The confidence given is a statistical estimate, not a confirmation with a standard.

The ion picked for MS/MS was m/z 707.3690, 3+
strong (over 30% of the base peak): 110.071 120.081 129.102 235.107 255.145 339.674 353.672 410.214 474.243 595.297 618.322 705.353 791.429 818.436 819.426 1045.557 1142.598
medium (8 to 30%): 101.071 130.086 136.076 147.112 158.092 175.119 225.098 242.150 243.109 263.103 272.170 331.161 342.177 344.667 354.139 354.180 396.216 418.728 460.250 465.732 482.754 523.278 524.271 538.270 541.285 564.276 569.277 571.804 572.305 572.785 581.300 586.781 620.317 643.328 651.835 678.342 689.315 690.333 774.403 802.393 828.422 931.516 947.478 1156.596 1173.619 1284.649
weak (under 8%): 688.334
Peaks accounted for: y1 +R = 175.119, y2 +P = 272.170, y4 +TS = 460.250, y6 +GT = 618.322, y7 +S = 705.353, y8 +L = 818.436, y9 +L = 931.516, y10 +N = 1045.557, y10++ = 523.278, y11 +Q = 1173.619, b5 = 569.277, b6++ +H = 353.672, b7 +L = 819.426, b7++ = 410.214, b8 +Q = 947.478, b8++ = 474.243, b9++ +Q = 538.270, b10++ +N = 595.297, b11++ +L = 651.835, y1-NH3 = 158.092, y2-NH3 = 255.145, y3-NH3 = 342.177, y11-NH3 = 1156.596, b6-H2O = 688.334, b6-NH3 = 689.315, b6-H2O++ = 344.667, b7-NH3 = 802.393, b8-NH3++ = 465.732, b10-NH3++ = 586.781, b11-H2O = 1284.649, b11-NH3++ = 643.328, a5 = 541.285, a7 = 791.429, int(SH) = 225.098, int(LQ) = 242.150, int(QN) = 243.109, Imm-Q = 101.071, Imm-H = 110.071
Candidate peptides:
#1 NPRNSHLQQNLLSGTTSPR (confidence 0.99)
Modifications: none | Elemental formula: C87H146N32O30 | Precursor mass error: -1.5 ppm | Explained intensity: 66% | Bonds covered: 12 of 18 | Observed mass: 2119.085 Da | Order not fixed by the main ion series: N1-S5, G14-T15, T16-S17

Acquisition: The sample: run type: standard. Fragmented by HCD. These are synthetic peptides, not a digest.